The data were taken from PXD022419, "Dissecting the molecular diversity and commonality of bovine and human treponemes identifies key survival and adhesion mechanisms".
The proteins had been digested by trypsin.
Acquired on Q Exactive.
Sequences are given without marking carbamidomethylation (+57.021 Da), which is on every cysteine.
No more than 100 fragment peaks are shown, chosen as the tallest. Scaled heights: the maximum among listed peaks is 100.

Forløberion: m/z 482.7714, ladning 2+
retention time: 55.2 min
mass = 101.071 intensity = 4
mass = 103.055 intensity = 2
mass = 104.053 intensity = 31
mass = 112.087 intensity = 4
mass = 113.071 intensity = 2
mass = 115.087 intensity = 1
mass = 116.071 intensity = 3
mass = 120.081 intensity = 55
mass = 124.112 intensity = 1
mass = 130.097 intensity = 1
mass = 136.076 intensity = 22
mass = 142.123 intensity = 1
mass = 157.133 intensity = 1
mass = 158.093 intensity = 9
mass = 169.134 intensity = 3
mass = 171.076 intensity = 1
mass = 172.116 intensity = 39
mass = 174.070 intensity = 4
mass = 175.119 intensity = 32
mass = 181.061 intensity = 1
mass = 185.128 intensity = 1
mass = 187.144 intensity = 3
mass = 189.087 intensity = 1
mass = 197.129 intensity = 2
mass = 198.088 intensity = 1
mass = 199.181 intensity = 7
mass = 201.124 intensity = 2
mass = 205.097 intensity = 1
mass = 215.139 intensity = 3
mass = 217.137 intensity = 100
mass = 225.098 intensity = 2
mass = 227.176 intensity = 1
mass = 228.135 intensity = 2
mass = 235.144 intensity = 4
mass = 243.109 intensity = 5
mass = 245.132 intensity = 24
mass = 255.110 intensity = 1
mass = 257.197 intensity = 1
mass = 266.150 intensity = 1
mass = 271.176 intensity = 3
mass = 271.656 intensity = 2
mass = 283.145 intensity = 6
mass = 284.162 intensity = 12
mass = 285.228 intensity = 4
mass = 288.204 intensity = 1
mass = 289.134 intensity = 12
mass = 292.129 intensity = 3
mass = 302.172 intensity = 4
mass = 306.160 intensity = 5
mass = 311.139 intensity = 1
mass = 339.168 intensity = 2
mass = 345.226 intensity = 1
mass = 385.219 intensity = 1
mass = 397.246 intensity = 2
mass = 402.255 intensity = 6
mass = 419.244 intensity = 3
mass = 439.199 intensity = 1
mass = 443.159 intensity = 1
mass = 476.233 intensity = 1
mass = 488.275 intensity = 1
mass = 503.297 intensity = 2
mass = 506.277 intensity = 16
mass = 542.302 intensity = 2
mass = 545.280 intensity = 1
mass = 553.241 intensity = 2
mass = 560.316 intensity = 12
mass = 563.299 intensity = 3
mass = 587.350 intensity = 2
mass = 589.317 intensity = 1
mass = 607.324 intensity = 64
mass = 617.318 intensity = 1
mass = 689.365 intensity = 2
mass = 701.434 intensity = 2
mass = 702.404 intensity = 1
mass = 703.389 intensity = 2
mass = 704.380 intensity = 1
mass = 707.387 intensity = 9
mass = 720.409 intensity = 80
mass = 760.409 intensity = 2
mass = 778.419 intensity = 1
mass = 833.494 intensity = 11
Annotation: 217.137 a2, 720.409 y6, 607.324 y5, 175.119 y1, 104.053 Imm-M, 245.132 b2, 506.277 y4, 284.162 int. ITS-H2O, 289.134 y2-NH3, 833.494 y7, 158.093 y1-NH3, 199.181 int. LI-CO, 306.160 y2, 302.172 int. ITS, 112.087 Imm-R-NH3, 215.139 int. IT, 419.244 y3, 187.144 int. IT-CO, 201.124 int. SL, 197.129 int. IT-H2O, 171.076 int. TS-H2O, 702.404 y6-H2O, 227.176 int. LI, 589.317 y5-H2O, 189.087 int. TS
Peptide call: MLITSLMR (prob. 0.99)
Formula: C41H77N11O11S2
Monoisotopic mass: 963.5245 Da
Precursor error: +3.8 ppm
Matched intensity: 64%
Cleavages seen: 7 of 7
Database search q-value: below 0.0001
Precursor neutral mass: 963.528 Da
Stretches of unproven order: none
Likely also present: FYQNLAFGTGGLR (3+), giving 288.204 y2, 311.139 b2, 345.226 y3, 439.199 b3, 503.297 y5, 553.241 b4, 560.316 y6, 707.387 y7, 778.419 y8